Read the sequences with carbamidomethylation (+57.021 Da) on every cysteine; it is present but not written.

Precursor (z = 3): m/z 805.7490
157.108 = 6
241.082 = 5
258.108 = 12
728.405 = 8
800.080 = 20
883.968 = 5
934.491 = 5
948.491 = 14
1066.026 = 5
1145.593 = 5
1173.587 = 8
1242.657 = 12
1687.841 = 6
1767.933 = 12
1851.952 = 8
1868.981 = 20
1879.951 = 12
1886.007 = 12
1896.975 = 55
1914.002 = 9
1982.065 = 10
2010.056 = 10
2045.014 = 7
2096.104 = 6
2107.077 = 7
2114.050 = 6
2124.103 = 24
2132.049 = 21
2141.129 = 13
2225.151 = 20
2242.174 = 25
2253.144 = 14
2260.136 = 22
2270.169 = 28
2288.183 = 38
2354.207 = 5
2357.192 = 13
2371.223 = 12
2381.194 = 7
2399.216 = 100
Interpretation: RKSVQETNTEARRVQEINEQ
Confidence in the match: 0.60
Annotated peaks: 800.08 = precursor-NH3+++; 948.49 = b16-NH3++; 258.11 = y2-H2O; 1242.66 = y10; 1173.59 = b10; 728.41 = b6; 1687.84 = y14; 883.97 = b15-NH3++; 1066.03 = y18++; 1145.59 = a10

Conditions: The biological source of the sample is Caenorhabditis elegans. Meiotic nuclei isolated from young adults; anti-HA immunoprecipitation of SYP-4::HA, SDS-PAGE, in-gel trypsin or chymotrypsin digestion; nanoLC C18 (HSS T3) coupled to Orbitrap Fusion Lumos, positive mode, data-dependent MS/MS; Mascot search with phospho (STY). Sample details: strain: syp-4::ha(ie29); gfp::cosa-1(meIs8); genotype: HA-tagged SYP-4, GFP-tagged COSA-1; material: meiotic nuclei from germline; time: young adult (48 hours after L1); medium: peptone-enriched nematode growth medium with E. coli OP50; treatment: bait: anti-HA antibody (SYP-4::HA); extract: anti-HA immunoprecipitation, in-gel digestion. The proteins underwent chymotrypsin digestion.